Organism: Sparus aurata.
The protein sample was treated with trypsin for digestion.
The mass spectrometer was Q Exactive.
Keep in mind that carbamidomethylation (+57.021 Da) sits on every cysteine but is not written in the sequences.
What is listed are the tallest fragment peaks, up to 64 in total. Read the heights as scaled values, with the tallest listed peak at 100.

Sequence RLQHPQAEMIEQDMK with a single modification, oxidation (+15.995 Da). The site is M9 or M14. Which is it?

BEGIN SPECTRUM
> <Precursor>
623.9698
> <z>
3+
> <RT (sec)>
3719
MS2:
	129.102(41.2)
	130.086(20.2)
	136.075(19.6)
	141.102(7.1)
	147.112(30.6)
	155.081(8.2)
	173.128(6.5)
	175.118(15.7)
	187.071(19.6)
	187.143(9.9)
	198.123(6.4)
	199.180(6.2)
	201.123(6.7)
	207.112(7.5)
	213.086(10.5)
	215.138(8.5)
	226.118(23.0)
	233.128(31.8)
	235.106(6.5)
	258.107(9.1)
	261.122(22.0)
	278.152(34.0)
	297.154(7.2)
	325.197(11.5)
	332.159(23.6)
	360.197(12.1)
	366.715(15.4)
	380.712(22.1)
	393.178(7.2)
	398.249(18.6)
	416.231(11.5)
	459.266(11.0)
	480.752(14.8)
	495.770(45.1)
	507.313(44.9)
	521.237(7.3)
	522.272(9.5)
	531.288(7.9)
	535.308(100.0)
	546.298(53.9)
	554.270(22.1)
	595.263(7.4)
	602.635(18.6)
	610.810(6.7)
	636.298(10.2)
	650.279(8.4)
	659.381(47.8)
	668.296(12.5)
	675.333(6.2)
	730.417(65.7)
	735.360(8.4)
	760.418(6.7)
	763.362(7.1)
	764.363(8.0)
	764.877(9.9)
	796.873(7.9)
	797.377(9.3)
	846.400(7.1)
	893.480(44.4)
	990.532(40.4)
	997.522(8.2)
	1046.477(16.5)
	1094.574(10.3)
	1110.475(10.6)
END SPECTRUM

Compatible with y4^2 at 261.122, y2 at 278.152 and b9^2 at 554.270: M9. Not compatible: M14. The modification lies on M9, hence RLQHPQAEM[+15.9949]IEQDMK.

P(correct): 99%
Interpreted peaks: y1 = 147.112; y2 = 278.152; y3 = 393.178; y4 = 521.237; y4^2 = 261.122; y5 = 650.279; y6 = 763.362; y9 = 1110.475; y11^2 = 668.296; b3 = 398.249; b4 = 535.308; b6 = 760.418; b6^2 = 380.712; b7^2 = 416.231; b8^2 = 480.752; b9^2 = 554.270; b10^2 = 610.810; b11^2 = 675.333; b13^2 = 796.873; y1-H2O = 129.102; y1-NH3 = 130.086; y7-CH4SO = 846.400; y9-CH4SO = 1046.477; y11-CH4SO^2 = 636.298; a4 = 507.313; parent-CH4SO^3 = 602.635; internal-PQA = 297.154; b13^2 isotope = 797.377